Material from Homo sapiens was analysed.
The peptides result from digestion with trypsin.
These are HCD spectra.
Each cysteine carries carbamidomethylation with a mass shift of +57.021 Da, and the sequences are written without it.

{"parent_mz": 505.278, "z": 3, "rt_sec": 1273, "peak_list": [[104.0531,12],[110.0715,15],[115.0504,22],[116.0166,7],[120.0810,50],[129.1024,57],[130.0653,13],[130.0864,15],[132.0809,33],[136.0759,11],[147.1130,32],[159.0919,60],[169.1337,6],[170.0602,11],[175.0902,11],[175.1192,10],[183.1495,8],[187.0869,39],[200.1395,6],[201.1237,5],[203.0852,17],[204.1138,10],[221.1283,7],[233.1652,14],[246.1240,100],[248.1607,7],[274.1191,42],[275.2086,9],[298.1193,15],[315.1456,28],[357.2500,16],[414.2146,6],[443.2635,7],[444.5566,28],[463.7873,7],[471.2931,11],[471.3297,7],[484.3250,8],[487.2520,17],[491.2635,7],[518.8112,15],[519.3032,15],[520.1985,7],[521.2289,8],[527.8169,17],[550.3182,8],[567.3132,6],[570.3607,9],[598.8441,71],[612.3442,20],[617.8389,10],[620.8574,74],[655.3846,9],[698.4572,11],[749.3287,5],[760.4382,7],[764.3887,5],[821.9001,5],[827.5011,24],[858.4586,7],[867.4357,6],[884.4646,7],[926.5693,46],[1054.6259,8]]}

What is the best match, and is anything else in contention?
SWWQVEKVNPIK
Confidence in the match: secure

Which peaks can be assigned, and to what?
246.1240: a2, 620.8574: y10++, 159.0919: imm W, 129.1024: y1-H2O, 926.5693: y8, 274.1191: b2, 147.1130: y1, 315.1456: int(WQ), 827.5011: y7, 612.3442: y10-NH3++, 527.8169: y9++, 357.2500: y3, 130.0864: y1-NH3, 519.3032: y9-NH3++, 518.8112: y9-H2O++, 698.4572: y6, 471.2931: y4, 570.3607: y5, 1054.6259: y9, 463.7873: y8++, 414.2146: int(WQV)

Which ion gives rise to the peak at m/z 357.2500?
What appears at m/z 357.2500 is y3, namely the last 3 residues (PIK), charge 1+.